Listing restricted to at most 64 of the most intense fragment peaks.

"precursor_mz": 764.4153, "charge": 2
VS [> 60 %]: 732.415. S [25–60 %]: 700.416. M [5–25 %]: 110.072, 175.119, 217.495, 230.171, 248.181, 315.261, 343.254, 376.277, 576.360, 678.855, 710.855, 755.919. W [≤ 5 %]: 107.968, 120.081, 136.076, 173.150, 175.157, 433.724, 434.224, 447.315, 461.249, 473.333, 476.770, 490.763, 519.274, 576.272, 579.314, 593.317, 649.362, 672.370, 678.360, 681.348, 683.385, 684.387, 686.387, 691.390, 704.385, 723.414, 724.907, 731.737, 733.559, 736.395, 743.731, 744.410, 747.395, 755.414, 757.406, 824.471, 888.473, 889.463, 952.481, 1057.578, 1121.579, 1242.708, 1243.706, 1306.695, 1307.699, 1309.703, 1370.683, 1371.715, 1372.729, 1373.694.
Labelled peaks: 376.277 y1 +K[+229.1629]; 447.315 y2 +A; 576.360 y3 +E; 691.390 y4 +D; 343.254 b1 +[+229.1629]-I; 952.481 b6; 1121.579 y8-CH4SO; 888.473 b6-CH4SO; 315.261 a1; 732.415 parent-CH4SO(2+); 755.414 parent-H2O(2+); 230.171 whole tag; 755.919 parent-H2O(2+) iso1
Candidates:
1. [+229.1629]-IM[+15.9949]SM[+15.9949]IDEAK[+229.1629] [90%]
Mods: a TMT 6/10/11-plex tag on the N-terminus, oxidation on M2, oxidation on M4 and a TMT 6/10/11-plex tag on K9 | Elemental formula: C59[13C]8H116N12[15N]2O21S2 | Source protein: Apolipoprotein A-I (Apoa1, P04639) | Residues: 246-254 | Taxon: Rattus norvegicus | Neutral mass: 1526.816 Da | Residues whose order the peaks leave open: M2-I5

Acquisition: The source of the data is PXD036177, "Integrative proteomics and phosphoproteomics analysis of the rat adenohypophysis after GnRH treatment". Biological source: Rattus norvegicus. The study asks how gonadotropin-releasing hormone (GnRH) stimulation changes protein abundance and protein phosphorylation in the rat adenohypophysis, in relation to FSH synthesis and secretion. Male rats received a GnRH analog (gonadorelin) or served as negative controls, three pooled replicates per group. Samples were TMT-labelled, combined, fractionated by high-pH HPLC and analysed for the proteome and an IMAC-enriched phosphoproteome. Sample conditions: material: adenohypophysis; multiplexed conditions: negative control and GnRH (gonadorelin) treated. Cleaved with trypsin. The instrument was Q Exactive HF, and the fragmentation method was HCD.